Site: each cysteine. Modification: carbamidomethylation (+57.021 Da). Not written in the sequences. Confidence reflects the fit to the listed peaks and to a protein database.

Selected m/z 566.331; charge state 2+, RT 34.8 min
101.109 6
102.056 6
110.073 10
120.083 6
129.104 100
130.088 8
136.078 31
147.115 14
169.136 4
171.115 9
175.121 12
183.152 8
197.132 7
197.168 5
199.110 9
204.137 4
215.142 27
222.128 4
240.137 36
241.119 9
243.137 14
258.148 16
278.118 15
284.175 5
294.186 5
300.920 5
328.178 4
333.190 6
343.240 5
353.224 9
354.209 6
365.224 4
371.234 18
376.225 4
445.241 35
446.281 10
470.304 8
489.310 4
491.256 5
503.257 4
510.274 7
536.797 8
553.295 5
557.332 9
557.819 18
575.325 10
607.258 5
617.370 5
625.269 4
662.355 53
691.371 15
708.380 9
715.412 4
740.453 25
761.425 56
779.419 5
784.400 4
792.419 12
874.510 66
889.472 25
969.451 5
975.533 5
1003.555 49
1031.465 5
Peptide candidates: {"KEIVSELASR": "99%"}
Calculated mass: 1130.6295 Da
Measured neutral mass: 1130.647 Da
Order not shown by the fragments: A8-S9
What each peak is: 101.109 (a1); 102.056 (imm(E)); 175.121 (y1); 215.142 (EI-CO internal); 240.137 (b2-H2O); 241.119 (b2-NH3); 243.137 (EI internal); 258.148 (b2); 333.190 (y3); 343.240 (a3); 353.224 (b3-H2O); 354.209 (b3-NH3); 371.234 (b3); 446.281 (y4); 470.304 (b4); 557.332 (b5); 557.819 (p-NH3²⁺); 575.325 (y5); 662.355 (y6); 761.425 (y7); 874.510 (y8); 1003.555 (y9)

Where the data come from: Recorded for this sample: material: bacterial cells; medium: meat simulation medium; time: exponential growth phase. Digest: trypsin. Fragmentation: HCD; instrument: Q Exactive HF-X.